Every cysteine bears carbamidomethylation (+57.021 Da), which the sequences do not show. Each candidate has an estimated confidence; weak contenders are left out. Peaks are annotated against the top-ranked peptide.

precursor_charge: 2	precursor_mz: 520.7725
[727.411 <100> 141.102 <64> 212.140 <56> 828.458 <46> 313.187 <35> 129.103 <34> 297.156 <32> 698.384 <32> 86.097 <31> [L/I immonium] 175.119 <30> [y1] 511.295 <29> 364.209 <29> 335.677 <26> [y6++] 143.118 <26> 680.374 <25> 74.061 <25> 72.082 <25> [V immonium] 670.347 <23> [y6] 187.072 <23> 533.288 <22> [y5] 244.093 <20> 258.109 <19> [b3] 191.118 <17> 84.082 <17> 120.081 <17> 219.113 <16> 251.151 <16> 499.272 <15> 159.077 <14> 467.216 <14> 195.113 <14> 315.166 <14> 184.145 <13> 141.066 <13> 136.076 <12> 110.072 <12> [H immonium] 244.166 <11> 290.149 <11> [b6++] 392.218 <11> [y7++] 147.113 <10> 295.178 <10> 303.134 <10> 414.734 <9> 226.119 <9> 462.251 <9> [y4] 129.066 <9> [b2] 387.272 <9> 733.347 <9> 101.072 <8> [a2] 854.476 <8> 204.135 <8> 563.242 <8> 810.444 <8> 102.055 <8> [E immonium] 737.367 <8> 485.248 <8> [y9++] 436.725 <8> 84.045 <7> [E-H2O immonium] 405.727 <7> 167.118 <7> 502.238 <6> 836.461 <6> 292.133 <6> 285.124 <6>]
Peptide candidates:
- AGEIHAVMGR, 0.99
Molecular formula: C43H73N15O13S
Precursor error: +6.9 ppm
Explained intensity: 22%
Observed mass: 1039.530 Da

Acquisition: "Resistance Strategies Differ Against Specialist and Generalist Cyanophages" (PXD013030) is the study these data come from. Conditions of this sample: organism: Synechococcus; treatment: cyanophage infection. Proteolysis was carried out with trypsin. Spectra from Q Exactive, fragmentation method HCD.